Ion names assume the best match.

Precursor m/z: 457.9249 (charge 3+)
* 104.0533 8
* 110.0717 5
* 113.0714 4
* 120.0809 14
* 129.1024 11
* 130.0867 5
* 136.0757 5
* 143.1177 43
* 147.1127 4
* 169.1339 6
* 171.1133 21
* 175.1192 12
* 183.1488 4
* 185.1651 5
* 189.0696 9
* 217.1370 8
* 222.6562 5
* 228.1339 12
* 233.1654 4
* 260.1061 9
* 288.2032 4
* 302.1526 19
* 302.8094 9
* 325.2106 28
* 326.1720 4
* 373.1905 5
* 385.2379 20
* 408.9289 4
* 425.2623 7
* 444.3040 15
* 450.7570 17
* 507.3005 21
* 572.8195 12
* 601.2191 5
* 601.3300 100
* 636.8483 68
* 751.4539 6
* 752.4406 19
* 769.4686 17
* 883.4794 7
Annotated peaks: 175.1192 is y1, 288.2032 is y2, 444.3040 is y3, 222.6562 is y3++, 769.4686 is y6, 385.2379 is y6++, 450.7570 is y7++, 507.3005 is y8++, 572.8195 is y9++, 601.3300 is y10++, 636.8483 is y11++, 171.1133 is b2, 228.1339 is b3, 751.4539 is y6-H2O, 752.4406 is y6-NH3, 883.4794 is y7-NH3, 143.1177 is a2, 189.0696 is internal GM, 260.1061 is internal AGM, 302.1526 is internal GML, 326.1720 is internal PLD, 373.1905 is internal AGML, 104.0533 is M immonium
Candidates, best first:
* VAGMLMPLDRLR [secure, 99%]
Chemical formula: C59H106N18O15S2
Precursor mass error: +0.2 ppm
Cleavages seen: 9 of 11
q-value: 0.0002
Species: Mus musculus
Measured neutral mass: 1370.753 Da
Residues whose order the peaks leave open: P7-D9

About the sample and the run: In terms of species, the sample is from Mus musculus. Sample conditions: strain: NRAS-mutated mouse melanoma cells; material: cultured melanoma cells; medium: HAM F-12 with 10% fetal bovine serum; extract: anti-ARAF immunoprecipitation, on-bead tryptic digest. Digestion enzyme: trypsin. Acquisition details: instrument Q Exactive HF-X, fragmentation HCD.